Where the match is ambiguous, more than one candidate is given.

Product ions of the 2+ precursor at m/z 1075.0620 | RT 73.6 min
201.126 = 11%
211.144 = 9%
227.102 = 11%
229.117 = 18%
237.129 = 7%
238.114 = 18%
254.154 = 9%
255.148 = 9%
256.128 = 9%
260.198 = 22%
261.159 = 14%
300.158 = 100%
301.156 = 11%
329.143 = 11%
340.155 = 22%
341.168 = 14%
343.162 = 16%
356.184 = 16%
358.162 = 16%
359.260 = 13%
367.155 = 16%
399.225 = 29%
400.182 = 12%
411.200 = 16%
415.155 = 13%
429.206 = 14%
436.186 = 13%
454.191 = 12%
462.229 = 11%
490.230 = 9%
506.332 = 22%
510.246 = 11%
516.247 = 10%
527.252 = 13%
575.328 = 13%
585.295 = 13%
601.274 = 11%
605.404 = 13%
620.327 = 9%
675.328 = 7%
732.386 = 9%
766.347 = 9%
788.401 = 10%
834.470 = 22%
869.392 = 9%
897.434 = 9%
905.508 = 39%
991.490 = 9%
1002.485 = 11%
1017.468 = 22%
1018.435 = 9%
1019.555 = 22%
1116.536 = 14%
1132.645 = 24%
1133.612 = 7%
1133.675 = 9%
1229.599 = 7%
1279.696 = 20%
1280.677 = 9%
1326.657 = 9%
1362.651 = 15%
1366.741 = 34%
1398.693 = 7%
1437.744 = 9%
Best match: AVEVEPSASFLNANDVFVLK
Confidence in the match: confident
Mass error: -0.4 ppm | Share of listed intensity explained: 45% | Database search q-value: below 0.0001 | Observed mass: 2148.109 Da
Annotated peaks: 260.198 is y2 +LK | 359.260 is y3 +V | 506.332 is y4 +F | 605.404 is y5 +V | 834.470 is y7 +ND | 905.508 is y8 +A | 1019.555 is y9 +N | 1132.645 is y10 +L | 1279.696 is y11 +F | 1366.741 is y12 +S | 300.158 is b3 +AVE | 399.225 is b4 +V | 510.246 is b5-H2O | 256.128 is internal PSA | 343.162 is internal PSAS | 358.162 is internal EVE | 400.182 is internal ANDV | 490.230 is internal PSASF

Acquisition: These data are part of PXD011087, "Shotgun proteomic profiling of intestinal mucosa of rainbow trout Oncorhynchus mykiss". Sample source (organism): Oncorhynchus mykiss. Sample details: material: posterior intestinal mucosa; treatment: Yersinia ruckeri biotype 2 (A7959-11) bath exposure; time: 3 days post exposure; extract: FASP tryptic digest. Enzyme: trypsin. Note that the instrument was TripleTOF 5600.